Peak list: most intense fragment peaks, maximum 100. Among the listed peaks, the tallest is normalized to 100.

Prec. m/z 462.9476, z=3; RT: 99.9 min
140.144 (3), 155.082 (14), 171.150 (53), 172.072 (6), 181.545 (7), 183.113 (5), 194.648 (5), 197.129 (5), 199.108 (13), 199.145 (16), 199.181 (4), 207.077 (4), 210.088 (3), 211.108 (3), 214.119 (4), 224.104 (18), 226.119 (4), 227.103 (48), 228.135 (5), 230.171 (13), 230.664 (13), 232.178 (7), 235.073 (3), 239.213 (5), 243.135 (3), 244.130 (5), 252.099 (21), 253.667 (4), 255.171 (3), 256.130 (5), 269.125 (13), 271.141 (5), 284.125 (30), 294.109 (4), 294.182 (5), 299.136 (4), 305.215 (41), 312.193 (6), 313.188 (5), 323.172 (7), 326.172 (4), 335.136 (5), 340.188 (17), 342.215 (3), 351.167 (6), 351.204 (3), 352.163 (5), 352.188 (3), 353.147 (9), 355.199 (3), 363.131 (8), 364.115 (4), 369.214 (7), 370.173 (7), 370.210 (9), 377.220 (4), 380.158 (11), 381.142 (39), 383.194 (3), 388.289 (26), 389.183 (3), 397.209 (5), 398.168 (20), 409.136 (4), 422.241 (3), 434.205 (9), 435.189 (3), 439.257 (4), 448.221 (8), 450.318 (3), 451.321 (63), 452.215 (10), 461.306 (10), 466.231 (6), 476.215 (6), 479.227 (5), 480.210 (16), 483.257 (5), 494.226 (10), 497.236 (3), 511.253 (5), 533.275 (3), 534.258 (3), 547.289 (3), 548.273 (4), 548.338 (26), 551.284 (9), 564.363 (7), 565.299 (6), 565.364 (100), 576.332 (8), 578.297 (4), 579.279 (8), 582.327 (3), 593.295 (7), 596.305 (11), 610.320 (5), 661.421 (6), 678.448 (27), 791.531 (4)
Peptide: VVNGPEILNK(tmtpro)
ID confidence: confident
Formula: C56[13C]7H108N14[15N]2O18 | Precursor mass error: +0.5 ppm | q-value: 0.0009 | Protein: Vesicle-fusing ATPase (Nsf, P46460) | Residues: 284-293 | Protein's organism: Mus musculus | Residues whose order the peaks leave open: P5-E6
Peak annotations: {"y1": 451.32, "y2": 565.36, "y3": 678.45, "y4": 791.53, "b2": 199.15, "b3": 313.19, "b4": 370.21, "b6": 596.31, "y2-NH3": 548.34, "y3-NH3": 661.42, "b6-H2O": 578.30, "b6-NH3": 579.28, "a2": 171.15, "a4": 342.22, "internal NGP": 269.13, "internal VNG": 271.14, "internal GPE": 284.13, "internal PEI": 340.19, "internal GPEI": 397.21, "internal NGPE": 398.17, "tag ion": 305.22}

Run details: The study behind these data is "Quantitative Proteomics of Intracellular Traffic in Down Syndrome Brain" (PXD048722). Sample organism: Mus musculus. Conditions of this sample: strain: Ts65Dn x B6C3F1 offspring; material: cerebral cortex synaptic fraction; extract: Triton-insoluble synaptic fraction. Enzyme used for proteolysis: trypsin. Spectrometer: Orbitrap Fusion.